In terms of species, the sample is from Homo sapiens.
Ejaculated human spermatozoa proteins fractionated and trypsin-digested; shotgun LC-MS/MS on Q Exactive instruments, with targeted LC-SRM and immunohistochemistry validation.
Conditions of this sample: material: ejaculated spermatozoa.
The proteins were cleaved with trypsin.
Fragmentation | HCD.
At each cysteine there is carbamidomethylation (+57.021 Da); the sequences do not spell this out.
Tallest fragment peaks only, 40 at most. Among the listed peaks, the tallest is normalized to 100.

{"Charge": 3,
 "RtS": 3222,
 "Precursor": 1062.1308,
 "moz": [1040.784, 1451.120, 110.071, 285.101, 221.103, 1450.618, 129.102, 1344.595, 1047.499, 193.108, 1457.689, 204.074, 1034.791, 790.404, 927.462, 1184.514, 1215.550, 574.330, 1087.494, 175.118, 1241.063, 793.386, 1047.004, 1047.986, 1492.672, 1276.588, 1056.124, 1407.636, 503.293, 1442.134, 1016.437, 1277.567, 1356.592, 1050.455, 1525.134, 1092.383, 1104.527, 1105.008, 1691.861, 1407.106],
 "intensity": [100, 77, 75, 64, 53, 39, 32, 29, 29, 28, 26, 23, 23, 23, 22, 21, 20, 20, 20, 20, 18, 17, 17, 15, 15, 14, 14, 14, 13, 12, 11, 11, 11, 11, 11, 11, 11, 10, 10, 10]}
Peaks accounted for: 110.07: immonium H; 175.12: y1; 221.10: b2-CH4SO; 285.10: b2; 503.29: y4; 574.33: y5; 790.40: y7; 793.39: y13++; 927.46: y8; 1016.44: y25+++; 1047.00: y17++; 1047.50: y17++ isotope; 1056.12: precursor-H2O+++; 1087.49: y9; 1092.38: b9; 1104.53: y18++; 1184.51: y19++; 1215.55: y10; 1241.06: y20++; 1276.59: y21++; 1344.60: y11; 1356.59: y22++; 1407.11: y23++; 1442.13: y24-NH3++; 1450.62: y24++; 1451.12: y24++ isotope; 1457.69: y12
Best hit: HM[Oxidation]STCALCDFCSLKLEQCHSEASLQR 99%
Theoretical neutral mass: 3183.3664 Da | Precursor error: +1.3 ppm | Matched intensity: 70% | Protein: Acrosin-binding protein (ACRBP, Q8NEB7) | Position in protein: 368-393 | Taxon: Homo sapiens